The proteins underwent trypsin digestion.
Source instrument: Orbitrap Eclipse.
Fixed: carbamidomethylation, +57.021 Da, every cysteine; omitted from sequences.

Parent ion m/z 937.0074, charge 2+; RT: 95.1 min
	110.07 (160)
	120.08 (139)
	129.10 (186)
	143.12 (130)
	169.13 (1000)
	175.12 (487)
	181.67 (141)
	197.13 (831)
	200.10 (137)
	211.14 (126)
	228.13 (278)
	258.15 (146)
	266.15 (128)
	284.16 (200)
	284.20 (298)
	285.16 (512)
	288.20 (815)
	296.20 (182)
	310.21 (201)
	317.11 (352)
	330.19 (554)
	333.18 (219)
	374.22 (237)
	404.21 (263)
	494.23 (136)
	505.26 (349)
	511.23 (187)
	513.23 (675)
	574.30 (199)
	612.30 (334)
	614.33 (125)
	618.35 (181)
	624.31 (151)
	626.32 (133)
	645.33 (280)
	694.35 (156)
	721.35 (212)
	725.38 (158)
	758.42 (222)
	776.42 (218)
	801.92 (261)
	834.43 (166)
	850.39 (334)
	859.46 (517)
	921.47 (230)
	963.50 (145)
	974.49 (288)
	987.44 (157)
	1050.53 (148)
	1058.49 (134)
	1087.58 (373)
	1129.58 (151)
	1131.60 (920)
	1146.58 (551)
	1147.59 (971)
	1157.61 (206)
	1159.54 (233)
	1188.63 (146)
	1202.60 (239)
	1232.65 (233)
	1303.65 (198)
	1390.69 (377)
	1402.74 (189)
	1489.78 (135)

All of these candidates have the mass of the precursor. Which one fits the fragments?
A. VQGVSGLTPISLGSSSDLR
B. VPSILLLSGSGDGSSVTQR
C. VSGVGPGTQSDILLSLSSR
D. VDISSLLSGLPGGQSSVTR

The answer is A. Matched b and y ions: 11 for A, 3 for B, 1 for C and 1 for D.

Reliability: 0.99
Peak identities: y1 (175.12), y2 (288.20), y7 (721.35), y8 (834.43), y9 (921.47), y11 (1131.60), y12 (1232.65), y14 (1402.74), y15 (1489.78), b2 (228.13), b3 (285.16), b8-NH3 (725.38), internal-SGL (258.15)
Another precursor seems to contribute: VPVSNDIPSWGTLTAGEK, 2+, precursor 935.98. Ions: b2 (197.13), b3 (296.20), y3 (333.18), y4 (404.21), y5 (505.26), b6 (612.30), y6 (618.35), y8 (776.42), y11 (1146.58)